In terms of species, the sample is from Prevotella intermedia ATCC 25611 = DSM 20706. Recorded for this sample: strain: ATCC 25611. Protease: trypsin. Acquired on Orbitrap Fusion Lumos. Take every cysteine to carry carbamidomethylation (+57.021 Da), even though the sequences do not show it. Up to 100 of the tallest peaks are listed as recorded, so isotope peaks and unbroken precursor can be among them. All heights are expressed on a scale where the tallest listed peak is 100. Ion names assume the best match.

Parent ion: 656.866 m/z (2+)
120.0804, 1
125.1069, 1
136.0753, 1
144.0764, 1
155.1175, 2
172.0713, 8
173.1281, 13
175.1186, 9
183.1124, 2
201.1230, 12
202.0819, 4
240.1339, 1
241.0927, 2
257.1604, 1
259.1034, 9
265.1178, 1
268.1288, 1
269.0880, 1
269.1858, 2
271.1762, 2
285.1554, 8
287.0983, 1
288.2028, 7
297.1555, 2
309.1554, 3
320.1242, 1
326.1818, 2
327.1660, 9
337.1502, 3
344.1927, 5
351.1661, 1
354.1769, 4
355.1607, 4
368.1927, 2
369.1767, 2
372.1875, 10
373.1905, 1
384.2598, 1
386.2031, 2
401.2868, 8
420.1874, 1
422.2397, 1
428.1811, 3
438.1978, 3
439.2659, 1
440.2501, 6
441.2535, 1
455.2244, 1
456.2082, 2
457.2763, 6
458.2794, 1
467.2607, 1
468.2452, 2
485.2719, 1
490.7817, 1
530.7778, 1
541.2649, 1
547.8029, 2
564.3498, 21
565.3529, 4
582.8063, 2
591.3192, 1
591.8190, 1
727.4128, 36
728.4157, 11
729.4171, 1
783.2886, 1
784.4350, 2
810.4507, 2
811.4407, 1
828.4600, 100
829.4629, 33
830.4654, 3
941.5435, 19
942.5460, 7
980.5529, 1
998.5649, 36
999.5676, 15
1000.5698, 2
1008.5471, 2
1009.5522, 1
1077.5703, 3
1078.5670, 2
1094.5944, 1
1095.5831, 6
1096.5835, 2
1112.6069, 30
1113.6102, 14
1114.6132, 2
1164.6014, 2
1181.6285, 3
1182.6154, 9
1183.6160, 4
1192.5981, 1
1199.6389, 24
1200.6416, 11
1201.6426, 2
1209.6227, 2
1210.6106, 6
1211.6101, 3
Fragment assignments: [(175.1186, "y1+"), (288.2028, "y2+"), (401.2868, "y3+"), (564.3498, "y4+"), (727.4128, "y5+"), (828.4600, "y6+"), (941.5435, "y7+"), (998.5649, "y8+"), (1112.6069, "y9+"), (1199.6389, "y10+"), (201.1230, "b2+"), (372.1875, "b4+"), (485.2719, "b5+"), (271.1762, "y2-NH3+"), (384.2598, "y3-NH3+"), (810.4507, "y6-H2O+"), (811.4407, "y6-NH3+"), (980.5529, "y8-H2O+"), (490.7817, "y8-H2O++"), (1094.5944, "y9-H2O+"), (1095.5831, "y9-NH3+"), (547.8029, "y9-H2O++"), (1181.6285, "y10-H2O+"), (1182.6154, "y10-NH3+"), (591.3192, "y10-H2O++"), (183.1124, "b2-H2O+"), (297.1555, "b3-H2O+"), (354.1769, "b4-H2O+"), (355.1607, "b4-NH3+"), (467.2607, "b5-H2O+"), (468.2452, "b5-NH3+"), (173.1281, "a2+"), (344.1927, "a4+"), (457.2763, "a5+"), (144.0764, "int(NG-CO)"), (172.0713, "int(NG)"), (202.0819, "int(SN)"), (241.0927, "int(SNG-H2O)"), (259.1034, "int(SNG)"), (265.1178, "int(TY)"), (285.1554, "int(NGL)"), (386.2031, "int(NGLT)"), (428.1811, "int(TYY)"), (541.2649, "int(LTYY)"), (136.0753, "imm Y"), (373.1905, "b4+ iso1"), (458.2794, "a5+ iso1"), (565.3529, "y4+ iso1"), (591.8190, "y10-H2O++ iso1"), (728.4157, "y5+ iso1"), (729.4171, "y5+ iso2"), (829.4629, "y6+ iso1"), (830.4654, "y6+ iso2"), (942.5460, "y7+ iso1"), (999.5676, "y8+ iso1"), (1000.5698, "y8+ iso2"), (1096.5835, "y9-NH3+ iso1"), (1113.6102, "y9+ iso1"), (1114.6132, "y9+ iso2"), (1183.6160, "y10-NH3+ iso1"), (1200.6416, "y10+ iso1"), (1201.6426, "y10+ iso2")]
Sequence: LSNGLTYYILR
Estimated probability: 0.99
PTMs: none
Monoisotopic mass: 1311.7187 Da
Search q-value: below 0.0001
Stretches of unproven order: none